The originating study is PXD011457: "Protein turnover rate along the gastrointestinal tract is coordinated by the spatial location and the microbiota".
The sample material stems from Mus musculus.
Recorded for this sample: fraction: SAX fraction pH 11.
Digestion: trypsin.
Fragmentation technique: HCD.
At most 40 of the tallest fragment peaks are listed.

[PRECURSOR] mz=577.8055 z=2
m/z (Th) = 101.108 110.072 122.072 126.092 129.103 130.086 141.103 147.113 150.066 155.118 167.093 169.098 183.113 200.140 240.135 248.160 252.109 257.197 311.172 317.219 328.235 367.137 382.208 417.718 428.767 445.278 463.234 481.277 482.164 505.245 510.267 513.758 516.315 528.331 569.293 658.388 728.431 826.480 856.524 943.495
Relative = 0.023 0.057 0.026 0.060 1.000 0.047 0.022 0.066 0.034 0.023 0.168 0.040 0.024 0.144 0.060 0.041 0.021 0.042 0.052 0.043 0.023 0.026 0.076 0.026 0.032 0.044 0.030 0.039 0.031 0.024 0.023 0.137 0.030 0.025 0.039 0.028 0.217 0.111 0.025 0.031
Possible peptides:
  [+57.0215]-HGDDLRRTK [65%]
  H[+57.0215]GDDLRRTK [10%]
Observed mass: 1153.596 Da
Ion assignments (top candidate): imm. K at 101.108, imm. H at 110.072, y1-H2O at 129.103, y1-NH3 at 130.086, y1 at 147.113, a1 at 167.093, y2 at 248.160, b2 at 252.109, b3 at 367.137, b4 at 482.164, p-NH3²⁺ at 569.293, y8-NH3 at 943.495